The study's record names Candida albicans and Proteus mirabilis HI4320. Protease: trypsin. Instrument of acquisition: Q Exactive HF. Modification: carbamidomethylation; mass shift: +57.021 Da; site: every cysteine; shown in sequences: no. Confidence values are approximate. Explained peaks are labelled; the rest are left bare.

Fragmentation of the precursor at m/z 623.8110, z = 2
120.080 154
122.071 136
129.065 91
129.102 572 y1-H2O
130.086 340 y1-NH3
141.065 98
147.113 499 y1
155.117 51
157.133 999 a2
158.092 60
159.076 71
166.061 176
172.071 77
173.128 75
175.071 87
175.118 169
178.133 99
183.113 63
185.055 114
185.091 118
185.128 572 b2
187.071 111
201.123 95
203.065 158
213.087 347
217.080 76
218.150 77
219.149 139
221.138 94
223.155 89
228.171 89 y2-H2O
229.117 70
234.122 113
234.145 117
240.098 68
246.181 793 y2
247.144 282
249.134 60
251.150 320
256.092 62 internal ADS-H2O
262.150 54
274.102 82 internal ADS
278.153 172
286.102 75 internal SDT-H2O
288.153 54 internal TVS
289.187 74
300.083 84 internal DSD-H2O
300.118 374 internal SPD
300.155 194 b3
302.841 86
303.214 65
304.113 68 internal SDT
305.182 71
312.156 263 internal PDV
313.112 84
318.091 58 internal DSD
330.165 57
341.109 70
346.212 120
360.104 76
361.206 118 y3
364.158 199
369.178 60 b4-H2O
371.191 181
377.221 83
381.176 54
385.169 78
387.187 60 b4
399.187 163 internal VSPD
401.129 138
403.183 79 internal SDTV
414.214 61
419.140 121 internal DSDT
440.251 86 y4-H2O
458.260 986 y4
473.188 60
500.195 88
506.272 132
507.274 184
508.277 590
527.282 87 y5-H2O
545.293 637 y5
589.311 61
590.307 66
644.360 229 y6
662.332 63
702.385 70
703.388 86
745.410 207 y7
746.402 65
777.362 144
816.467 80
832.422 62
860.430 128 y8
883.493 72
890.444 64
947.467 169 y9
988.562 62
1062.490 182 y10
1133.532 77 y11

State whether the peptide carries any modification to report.
No, none to report.

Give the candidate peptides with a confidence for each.
LADSDTVSPDVK
ID confidence: confident
Also possible: none

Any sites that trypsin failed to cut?
No missed cleavages.